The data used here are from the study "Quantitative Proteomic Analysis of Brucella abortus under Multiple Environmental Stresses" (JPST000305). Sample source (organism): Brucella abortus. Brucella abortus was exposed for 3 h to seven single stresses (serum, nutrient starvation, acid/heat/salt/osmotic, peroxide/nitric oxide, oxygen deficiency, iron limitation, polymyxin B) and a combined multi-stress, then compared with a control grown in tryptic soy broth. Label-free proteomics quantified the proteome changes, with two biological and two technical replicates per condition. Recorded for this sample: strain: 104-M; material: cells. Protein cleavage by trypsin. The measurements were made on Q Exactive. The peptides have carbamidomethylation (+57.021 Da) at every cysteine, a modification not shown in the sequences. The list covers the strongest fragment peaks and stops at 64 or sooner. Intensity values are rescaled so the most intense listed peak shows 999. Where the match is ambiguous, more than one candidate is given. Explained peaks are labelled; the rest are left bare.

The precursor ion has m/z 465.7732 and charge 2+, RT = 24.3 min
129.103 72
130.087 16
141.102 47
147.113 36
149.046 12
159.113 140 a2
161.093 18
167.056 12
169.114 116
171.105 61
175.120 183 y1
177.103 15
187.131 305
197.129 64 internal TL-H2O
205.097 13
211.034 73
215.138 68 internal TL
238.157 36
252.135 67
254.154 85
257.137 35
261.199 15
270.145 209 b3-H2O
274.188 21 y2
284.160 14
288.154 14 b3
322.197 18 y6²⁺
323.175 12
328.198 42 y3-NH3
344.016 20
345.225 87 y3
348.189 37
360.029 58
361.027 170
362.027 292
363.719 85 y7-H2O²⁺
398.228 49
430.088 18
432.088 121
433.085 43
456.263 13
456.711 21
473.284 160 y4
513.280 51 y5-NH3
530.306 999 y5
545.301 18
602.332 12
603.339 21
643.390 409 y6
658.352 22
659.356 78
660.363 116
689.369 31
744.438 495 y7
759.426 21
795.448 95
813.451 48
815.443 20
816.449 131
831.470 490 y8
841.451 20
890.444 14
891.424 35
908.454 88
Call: VSTLGQAVR - 99%
PTMs: none
Monoisotopic mass: 929.5294 Da
Matched intensity: 57%
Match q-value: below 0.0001
Residues the ladder does not order: none